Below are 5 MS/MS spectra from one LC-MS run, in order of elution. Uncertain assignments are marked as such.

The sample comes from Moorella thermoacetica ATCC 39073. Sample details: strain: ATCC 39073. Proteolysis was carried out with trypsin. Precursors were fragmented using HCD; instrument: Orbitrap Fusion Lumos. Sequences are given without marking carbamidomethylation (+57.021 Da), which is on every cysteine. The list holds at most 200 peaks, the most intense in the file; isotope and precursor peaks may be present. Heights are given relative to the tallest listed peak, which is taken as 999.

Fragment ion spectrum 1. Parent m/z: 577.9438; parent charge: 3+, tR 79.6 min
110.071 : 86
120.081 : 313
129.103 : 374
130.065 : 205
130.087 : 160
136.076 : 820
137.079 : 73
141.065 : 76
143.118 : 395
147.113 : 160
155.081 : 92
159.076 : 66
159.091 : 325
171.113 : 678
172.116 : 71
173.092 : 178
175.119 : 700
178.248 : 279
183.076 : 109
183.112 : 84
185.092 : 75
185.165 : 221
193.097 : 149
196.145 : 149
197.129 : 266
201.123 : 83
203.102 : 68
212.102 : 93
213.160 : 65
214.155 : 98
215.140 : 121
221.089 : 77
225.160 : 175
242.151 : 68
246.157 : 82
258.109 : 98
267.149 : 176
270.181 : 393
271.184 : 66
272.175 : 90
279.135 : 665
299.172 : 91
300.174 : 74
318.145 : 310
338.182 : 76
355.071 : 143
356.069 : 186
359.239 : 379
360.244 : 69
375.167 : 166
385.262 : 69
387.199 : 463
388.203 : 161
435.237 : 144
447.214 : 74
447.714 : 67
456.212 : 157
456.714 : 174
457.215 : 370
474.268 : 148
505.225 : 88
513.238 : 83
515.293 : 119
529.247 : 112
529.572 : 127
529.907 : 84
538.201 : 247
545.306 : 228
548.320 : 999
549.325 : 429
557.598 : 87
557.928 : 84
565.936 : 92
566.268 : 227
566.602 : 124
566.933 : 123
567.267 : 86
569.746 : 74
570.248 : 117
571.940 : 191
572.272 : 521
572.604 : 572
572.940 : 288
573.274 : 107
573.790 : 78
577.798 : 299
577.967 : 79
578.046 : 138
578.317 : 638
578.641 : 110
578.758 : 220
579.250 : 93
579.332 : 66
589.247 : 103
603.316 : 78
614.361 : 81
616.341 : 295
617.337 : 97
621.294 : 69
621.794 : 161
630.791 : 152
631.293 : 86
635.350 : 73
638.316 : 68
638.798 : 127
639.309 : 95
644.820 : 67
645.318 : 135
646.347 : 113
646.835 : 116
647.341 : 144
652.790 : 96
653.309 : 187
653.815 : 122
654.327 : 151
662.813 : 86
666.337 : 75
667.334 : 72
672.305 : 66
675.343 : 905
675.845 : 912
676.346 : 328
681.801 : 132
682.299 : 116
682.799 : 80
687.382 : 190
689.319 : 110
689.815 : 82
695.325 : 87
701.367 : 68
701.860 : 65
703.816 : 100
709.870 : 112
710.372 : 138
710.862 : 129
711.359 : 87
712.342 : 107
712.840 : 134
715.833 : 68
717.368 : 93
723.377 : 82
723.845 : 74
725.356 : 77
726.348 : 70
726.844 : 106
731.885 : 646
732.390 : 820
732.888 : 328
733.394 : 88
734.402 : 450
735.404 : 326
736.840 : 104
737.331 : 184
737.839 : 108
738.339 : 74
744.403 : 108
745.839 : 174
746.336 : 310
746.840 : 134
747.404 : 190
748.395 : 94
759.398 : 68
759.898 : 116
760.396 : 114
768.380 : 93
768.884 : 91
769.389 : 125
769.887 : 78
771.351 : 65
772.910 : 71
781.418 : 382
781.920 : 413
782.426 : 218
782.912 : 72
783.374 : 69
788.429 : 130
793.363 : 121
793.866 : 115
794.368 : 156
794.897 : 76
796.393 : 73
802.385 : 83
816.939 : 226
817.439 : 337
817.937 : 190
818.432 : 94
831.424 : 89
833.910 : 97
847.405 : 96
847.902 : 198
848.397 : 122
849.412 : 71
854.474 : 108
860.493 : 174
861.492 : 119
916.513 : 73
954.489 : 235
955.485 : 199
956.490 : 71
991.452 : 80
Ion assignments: no assignments
Top candidate: not identified

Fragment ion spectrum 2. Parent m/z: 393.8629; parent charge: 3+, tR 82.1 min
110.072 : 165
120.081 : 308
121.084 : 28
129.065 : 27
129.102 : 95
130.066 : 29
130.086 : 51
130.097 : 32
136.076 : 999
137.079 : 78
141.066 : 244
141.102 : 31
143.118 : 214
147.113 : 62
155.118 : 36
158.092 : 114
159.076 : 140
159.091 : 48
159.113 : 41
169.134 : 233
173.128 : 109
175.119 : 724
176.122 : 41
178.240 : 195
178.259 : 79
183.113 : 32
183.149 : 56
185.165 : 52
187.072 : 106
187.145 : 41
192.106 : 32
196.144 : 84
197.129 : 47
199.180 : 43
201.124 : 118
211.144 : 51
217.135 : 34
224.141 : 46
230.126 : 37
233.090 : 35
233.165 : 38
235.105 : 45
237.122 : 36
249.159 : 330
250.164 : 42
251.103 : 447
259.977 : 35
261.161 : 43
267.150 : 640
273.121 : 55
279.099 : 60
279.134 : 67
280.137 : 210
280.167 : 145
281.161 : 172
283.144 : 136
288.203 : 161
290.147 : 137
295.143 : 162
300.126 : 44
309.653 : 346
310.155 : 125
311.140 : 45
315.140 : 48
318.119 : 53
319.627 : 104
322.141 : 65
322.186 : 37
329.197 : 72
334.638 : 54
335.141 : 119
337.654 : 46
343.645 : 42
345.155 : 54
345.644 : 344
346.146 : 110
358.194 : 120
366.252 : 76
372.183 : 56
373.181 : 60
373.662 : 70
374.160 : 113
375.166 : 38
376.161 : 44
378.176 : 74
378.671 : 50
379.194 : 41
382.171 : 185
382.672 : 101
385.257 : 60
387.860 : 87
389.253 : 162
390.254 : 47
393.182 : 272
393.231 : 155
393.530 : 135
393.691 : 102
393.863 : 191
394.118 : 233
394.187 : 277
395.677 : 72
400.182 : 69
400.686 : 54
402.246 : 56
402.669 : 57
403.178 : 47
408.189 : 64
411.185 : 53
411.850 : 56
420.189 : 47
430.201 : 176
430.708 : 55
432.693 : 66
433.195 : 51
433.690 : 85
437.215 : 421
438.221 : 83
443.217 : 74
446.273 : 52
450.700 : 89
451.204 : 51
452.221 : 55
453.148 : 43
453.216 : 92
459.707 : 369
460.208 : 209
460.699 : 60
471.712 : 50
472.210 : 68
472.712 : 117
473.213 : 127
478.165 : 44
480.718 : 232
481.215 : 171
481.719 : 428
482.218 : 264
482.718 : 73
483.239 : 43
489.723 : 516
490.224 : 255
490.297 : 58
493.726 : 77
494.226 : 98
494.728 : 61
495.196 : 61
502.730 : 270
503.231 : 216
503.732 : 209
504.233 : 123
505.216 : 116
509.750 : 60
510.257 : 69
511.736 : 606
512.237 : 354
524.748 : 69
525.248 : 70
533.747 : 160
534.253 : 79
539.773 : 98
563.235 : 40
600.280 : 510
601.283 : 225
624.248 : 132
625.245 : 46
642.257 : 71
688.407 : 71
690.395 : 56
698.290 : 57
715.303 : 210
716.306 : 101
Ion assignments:
175.119: y1
288.203: y2
389.253: y3
490.297: y4
322.141: y5(2+)
395.677: y6(2+)
452.221: y7(2+)
533.747: y8(2+)
158.092: y1-NH3
443.217: y7-H2O(2+)
524.748: y8-H2O(2+)
249.159: a2
387.860: prec-H2O(3+)
393.863: prec(3+)
120.081: immonium F
136.076: immonium Y
121.084: immonium F M+1
137.079: immonium Y M+1
176.122: y1 M+1
250.164: a2 M+1
390.254: y3 M+1
525.248: y8-H2O(2+) M+1
534.253: y8(2+) M+1
Top candidate: IYIFDTTLR + a calcium ion in place of two protons (+37.947 Da) (site open)
Confidence: medium

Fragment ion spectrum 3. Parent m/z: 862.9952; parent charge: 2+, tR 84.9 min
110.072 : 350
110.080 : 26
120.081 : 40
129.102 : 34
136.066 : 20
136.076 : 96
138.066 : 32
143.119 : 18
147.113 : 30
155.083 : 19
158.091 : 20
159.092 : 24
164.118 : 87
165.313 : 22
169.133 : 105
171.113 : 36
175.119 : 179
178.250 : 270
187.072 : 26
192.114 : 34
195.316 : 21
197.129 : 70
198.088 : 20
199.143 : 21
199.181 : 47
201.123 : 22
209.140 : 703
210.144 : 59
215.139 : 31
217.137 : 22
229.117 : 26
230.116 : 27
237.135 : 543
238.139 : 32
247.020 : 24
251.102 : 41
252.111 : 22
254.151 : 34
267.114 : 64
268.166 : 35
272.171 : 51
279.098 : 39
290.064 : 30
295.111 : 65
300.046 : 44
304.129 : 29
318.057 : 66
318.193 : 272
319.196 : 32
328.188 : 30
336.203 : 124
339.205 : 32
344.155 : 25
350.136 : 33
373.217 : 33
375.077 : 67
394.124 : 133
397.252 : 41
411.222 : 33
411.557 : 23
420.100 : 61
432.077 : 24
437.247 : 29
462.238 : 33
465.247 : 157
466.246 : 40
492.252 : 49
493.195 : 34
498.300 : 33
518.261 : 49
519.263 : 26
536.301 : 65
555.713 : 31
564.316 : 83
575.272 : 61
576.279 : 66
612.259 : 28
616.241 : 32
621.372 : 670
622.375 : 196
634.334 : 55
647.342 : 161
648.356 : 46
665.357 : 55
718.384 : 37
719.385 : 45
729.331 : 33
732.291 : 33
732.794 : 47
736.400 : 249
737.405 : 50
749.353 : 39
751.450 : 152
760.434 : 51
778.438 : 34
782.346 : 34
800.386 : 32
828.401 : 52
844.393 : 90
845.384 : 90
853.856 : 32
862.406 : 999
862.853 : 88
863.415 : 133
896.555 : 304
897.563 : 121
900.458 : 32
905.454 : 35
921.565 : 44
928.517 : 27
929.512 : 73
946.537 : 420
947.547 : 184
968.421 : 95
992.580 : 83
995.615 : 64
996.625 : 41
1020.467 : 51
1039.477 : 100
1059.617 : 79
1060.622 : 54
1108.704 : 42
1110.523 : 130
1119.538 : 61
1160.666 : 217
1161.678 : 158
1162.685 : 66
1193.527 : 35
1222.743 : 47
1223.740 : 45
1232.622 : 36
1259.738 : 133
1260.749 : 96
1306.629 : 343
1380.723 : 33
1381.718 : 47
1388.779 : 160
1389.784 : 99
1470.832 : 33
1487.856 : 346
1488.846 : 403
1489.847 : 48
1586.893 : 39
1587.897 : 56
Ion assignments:
175.119: y1
621.372: y5
736.400: y6
946.537: y8
1059.617: y9
1160.666: y10
1259.738: y11
1388.779: y12
1487.856: y13
237.135: b2
336.203: b3
465.247: b4
564.316: b5
665.357: b6
158.091: y1-NH3
929.512: y8-NH3
1470.832: y13-NH3
318.193: b3-H2O
760.434: b7-H2O
209.140: a2
197.129: internal-TI-H2O
199.143: internal-VV
201.123: internal-VT
215.139: internal-TI
229.117: internal-VE
328.188: internal-VVE
110.072: immonium H
136.076: immonium Y
210.144: a2 M+1
238.139: b2 M+1
319.196: b3-H2O M+1
622.375: y5 M+1
737.405: y6 M+1
947.547: y8 M+1
1060.622: y9 M+1
1161.678: y10 M+1
1162.685: y10 M+2
1260.749: y11 M+1
1389.784: y12 M+1
Top candidate: HVVEVTIPLN(deam)GYILR picked at isotope +1
Confidence: fairly high
Mods: deamidation on N10 | Bond coverage: 9 of 14 | Order not fixed by the main ion series: H1-V2, P8-L9, G11-L14

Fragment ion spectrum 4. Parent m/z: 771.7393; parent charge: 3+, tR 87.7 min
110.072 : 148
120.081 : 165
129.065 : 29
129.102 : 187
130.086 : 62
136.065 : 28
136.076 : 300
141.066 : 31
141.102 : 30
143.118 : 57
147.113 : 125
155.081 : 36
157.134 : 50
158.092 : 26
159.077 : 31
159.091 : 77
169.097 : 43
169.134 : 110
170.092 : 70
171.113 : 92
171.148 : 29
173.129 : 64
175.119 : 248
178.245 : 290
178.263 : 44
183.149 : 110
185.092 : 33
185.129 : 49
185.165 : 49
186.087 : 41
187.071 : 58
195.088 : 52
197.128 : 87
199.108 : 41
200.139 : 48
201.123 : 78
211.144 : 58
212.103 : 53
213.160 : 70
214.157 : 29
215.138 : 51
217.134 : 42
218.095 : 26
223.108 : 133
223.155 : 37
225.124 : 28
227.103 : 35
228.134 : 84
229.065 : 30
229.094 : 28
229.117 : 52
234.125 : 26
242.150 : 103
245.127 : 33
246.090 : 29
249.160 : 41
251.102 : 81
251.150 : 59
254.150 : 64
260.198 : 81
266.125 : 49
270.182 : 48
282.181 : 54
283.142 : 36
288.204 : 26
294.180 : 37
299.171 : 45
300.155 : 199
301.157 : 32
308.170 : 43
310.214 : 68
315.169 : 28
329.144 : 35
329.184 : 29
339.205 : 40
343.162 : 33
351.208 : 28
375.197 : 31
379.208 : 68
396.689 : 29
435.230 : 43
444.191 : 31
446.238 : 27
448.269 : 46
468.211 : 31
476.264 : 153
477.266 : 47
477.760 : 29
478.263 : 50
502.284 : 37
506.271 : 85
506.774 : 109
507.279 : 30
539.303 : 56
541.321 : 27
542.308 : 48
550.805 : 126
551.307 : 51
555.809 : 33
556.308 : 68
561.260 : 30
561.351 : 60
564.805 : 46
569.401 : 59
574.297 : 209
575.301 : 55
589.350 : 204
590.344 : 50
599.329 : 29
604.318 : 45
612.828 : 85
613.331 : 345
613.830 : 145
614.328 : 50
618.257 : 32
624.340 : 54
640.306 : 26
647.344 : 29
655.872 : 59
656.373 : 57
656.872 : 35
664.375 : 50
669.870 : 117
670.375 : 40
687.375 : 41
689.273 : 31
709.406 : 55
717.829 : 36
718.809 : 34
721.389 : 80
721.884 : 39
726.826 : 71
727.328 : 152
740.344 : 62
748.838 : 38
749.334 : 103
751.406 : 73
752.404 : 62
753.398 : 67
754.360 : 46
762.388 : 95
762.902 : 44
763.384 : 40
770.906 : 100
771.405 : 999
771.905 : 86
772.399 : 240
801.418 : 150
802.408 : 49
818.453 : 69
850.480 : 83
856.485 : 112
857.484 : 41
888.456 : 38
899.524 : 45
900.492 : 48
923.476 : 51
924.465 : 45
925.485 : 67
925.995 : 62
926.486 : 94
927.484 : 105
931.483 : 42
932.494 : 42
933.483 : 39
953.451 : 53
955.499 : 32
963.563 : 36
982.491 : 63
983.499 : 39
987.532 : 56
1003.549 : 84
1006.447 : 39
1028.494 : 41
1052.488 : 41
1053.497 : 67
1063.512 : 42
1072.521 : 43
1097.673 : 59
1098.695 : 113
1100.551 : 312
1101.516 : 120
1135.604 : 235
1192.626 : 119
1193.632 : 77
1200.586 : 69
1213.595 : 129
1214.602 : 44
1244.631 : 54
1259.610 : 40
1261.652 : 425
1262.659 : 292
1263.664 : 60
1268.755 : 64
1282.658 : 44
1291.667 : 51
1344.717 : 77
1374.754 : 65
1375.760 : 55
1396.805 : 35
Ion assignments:
175.119: y1
375.197: y3
446.238: y4
574.297: y6
687.375: y7
900.492: y9
1261.652: y12
1374.754: y13
925.485: y18(2+)
187.071: b2
300.155: b3
801.418: b8
158.092: y1-NH3
1244.631: y12-NH3
647.344: b12-H2O(2+)
159.077: a2
771.405: prec(3+)
242.150: internal-IAG
266.125: internal-AGH
282.181: internal-PIA
308.170: internal-GHL
315.169: internal-TVN
339.205: internal-PIAG
343.162: internal-AAAE
379.208: internal-IAGH
476.264: internal-PIAGH
589.350: internal-PIAGHL
110.072: immonium H
136.076: immonium Y
301.157: b3 M+1
477.266: internal-PIAGH M+1
575.301: y6 M+1
1262.659: y12 M+1
1263.664: y12 M+2
1375.760: y13 M+1
Top candidate: ADLYPIAGHLPYTVNLGAAAER picked at isotope +1
Confidence: fairly high
Mods: none | Bond coverage: 12 of 21 | Order not fixed by the main ion series: A1-D2, P5-G8, P11-T13, V14-N15, G17-A18, A20-E21

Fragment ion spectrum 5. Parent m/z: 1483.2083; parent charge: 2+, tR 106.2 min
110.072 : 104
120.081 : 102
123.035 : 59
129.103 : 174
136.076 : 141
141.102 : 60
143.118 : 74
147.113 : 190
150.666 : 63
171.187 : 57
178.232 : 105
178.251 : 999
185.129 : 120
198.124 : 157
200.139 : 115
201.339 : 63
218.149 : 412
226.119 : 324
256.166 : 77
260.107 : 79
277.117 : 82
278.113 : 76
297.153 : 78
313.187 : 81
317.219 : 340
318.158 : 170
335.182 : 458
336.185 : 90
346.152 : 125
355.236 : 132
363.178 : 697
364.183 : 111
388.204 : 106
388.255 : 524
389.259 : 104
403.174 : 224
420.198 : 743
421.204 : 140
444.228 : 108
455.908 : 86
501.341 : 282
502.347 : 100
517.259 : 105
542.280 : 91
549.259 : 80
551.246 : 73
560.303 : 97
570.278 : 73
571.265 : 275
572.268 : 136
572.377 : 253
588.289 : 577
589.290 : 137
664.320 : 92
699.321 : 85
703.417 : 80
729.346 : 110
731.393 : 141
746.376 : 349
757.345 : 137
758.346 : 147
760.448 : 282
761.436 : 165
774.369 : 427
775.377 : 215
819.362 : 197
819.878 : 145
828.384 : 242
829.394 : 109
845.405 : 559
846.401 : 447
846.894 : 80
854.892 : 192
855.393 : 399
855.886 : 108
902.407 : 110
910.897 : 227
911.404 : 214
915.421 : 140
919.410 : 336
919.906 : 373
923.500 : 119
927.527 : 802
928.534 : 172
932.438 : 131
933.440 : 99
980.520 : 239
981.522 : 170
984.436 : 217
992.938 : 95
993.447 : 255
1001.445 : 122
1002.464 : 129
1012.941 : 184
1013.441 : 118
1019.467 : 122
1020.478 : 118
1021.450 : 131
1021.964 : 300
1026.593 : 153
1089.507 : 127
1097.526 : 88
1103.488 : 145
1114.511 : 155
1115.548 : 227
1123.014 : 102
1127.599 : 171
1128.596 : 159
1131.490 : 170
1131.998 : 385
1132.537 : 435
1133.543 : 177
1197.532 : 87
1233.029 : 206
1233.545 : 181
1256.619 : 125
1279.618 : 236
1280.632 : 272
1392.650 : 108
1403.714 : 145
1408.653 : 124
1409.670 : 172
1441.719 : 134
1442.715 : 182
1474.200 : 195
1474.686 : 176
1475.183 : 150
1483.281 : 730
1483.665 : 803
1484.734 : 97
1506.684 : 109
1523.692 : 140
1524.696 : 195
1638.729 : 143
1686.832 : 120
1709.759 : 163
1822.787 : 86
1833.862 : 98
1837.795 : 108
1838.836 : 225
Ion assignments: no assignments
Top candidate: unassigned